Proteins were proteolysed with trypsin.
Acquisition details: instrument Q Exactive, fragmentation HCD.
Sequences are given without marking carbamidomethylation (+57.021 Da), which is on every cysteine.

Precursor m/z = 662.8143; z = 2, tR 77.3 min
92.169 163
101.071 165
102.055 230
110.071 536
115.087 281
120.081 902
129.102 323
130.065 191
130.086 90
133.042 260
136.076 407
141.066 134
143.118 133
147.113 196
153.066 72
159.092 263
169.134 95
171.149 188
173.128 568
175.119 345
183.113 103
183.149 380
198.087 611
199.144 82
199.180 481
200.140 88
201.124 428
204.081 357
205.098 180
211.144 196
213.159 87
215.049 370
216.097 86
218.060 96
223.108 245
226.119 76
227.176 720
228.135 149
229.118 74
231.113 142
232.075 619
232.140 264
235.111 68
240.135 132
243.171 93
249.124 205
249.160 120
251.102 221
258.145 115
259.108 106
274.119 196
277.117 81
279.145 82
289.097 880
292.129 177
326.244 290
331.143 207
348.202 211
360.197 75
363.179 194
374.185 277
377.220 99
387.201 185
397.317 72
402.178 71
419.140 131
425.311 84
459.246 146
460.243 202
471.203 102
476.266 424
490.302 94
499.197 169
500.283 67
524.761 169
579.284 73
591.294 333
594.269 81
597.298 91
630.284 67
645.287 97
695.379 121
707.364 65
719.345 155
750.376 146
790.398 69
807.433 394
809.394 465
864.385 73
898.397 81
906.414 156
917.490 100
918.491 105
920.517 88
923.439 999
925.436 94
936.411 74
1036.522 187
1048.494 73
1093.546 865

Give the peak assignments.
y1 at 175.119; y2 at 232.140; y3 at 363.179; y4 at 476.266; y5 at 591.294; y7 at 809.394; y8 at 923.439; y9 at 1036.522; y10 at 1093.546; b2 at 232.075; b3 at 289.097; b4 at 402.178; y4-NH3 at 459.246; y8-NH3 at 906.414; b5-NH3 at 499.197; b6-H2O at 645.287; a2 at 204.081; a4 at 374.185; int. CGL at 331.143; imm. F at 120.081; imm. C(cam) at 133.042

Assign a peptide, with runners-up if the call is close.
ACGLNFADLMGR
Reliability: 99%
Probably co-isolated: FGSLLPIHPVTSG, charge 2, m/z 662.87; its peaks: b2 at 205.098; b3 at 292.129; y5 at 460.243; y6 at 597.298; y8 at 807.433; y9 at 920.517